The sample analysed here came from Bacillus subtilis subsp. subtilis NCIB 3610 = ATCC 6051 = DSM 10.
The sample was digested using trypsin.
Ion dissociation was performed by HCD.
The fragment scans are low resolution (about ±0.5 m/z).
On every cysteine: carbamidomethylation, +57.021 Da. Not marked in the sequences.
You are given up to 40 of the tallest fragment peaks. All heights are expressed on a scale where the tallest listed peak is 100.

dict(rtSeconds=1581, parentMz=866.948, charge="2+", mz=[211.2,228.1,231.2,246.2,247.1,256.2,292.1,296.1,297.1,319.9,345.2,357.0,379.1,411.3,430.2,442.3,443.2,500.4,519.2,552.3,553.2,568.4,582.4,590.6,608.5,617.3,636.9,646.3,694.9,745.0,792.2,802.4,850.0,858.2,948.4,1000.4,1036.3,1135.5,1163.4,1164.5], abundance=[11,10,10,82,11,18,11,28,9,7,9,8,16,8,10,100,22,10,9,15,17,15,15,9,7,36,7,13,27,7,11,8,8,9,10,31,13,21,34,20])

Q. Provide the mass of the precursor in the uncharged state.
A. With 1.00728 as the proton mass, (m/z − 1.00728) × 2 = 1731.881 Da.

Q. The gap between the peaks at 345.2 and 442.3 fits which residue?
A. The residue mass of proline (P) is 97.1, which matches the gap of 97.1.

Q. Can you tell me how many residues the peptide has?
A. The peptide has 16 residues.

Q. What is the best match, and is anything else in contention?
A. GVVEDERGSAYQPVVK (0.99)

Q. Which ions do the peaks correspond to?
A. 228.1 [a3 or y2-H2O]; 246.2 [y2]; 256.2 [b3]; 345.2 [y3]; 442.3 [y4]; 443.2 [y4 isotope]; 552.3 [y5-H2O]; 582.4 [b11(2+)]; 608.5 [y11-H2O(2+)]; 617.3 [y11(2+)]; 646.3 [b12(2+)]; 694.9 [b13(2+)]; 858.2 [parent-H2O(2+)]; 948.4 [y9]; 1000.4 [b10]; 1135.5 [a11]; 1163.4 [b11]; 1164.5 [b11 isotope]

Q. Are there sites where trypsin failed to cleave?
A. Missed cleavage count: 1; located after R7.